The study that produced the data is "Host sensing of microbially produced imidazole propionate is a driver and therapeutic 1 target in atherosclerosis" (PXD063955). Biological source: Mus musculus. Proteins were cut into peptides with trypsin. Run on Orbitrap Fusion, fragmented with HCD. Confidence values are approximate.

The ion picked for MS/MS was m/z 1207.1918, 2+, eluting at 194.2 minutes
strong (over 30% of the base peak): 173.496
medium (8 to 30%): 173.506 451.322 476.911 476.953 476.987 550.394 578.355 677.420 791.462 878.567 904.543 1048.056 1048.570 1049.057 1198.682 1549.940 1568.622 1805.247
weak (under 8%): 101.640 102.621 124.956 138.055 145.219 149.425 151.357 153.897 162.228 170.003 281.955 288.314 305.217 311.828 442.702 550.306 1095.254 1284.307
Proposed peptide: [TMTpro]-ATTVNIGSISTADGSALVK[TMTpro] [fairly high]
Molecular formula: C92[13C]14H183N23[15N]4O35 | Theoretical neutral mass: 2412.3721 Da | Mass error: -1.3 ppm | Matched intensity: 27% | Cleavages seen: 7 of 18 | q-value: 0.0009 | Protein: Exosome complex component RRP43 (Exosc8, Q9D753) | Observed mass: 2412.369 Da | Residues whose order the peaks leave open: A1-T3, G7-D13, G14-L17
Interpreted peaks: 305.22 whole tag, 451.32 y1+, 550.39 y2+, 578.36 b3+, 677.42 b4+, 791.46 b5+, 878.57 y6+, 904.54 b6+, 1198.68 prec-NH3++